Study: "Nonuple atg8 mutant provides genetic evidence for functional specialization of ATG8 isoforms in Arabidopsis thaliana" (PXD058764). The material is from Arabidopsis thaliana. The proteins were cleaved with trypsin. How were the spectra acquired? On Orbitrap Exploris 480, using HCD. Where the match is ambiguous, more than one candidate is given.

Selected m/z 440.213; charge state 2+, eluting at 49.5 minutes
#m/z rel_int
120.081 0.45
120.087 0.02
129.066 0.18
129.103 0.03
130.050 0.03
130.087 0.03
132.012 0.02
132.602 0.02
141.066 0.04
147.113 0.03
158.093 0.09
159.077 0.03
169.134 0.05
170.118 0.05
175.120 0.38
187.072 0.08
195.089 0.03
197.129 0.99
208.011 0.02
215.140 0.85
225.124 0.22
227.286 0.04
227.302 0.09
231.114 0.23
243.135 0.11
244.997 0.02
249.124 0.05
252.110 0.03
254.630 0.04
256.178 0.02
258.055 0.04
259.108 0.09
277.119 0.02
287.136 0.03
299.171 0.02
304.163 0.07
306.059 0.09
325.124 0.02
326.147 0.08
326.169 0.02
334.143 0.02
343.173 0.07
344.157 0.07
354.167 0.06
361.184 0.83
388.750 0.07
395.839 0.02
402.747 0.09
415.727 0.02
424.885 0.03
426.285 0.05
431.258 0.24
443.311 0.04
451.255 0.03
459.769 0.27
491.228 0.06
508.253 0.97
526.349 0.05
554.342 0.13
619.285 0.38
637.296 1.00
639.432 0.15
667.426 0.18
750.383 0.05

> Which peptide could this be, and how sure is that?
1) EIEFGER - 0.99

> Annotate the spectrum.
120.081	immonium F
158.093	y1-NH3
159.077	internal GE-CO
175.120	y1
187.072	internal GE
215.140	a2
225.124	b2-H2O
243.135	b2
249.124	internal EF-CO
254.630	y4++
259.108	internal EF-H2O
277.119	internal EF
287.136	y2-NH3
304.163	y2
334.143	internal EFG
343.173	y3-H2O
344.157	y3-NH3
354.167	b3-H2O
361.184	y3
491.228	y4-NH3
508.253	y4
619.285	y5-H2O
637.296	y5
750.383	y6

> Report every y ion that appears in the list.
y1, y2, y3, y4, y5 and y6.

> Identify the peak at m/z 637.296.
m/z 637.296 corresponds to y5, i.e. the last 5 residues (EFGER), charge 1+.

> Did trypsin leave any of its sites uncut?
There are none.

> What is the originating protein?
Uncharacterized protein AT4g33690 (T16L1.180, O81886), residues 73 to 79 (shared; other genes: 2).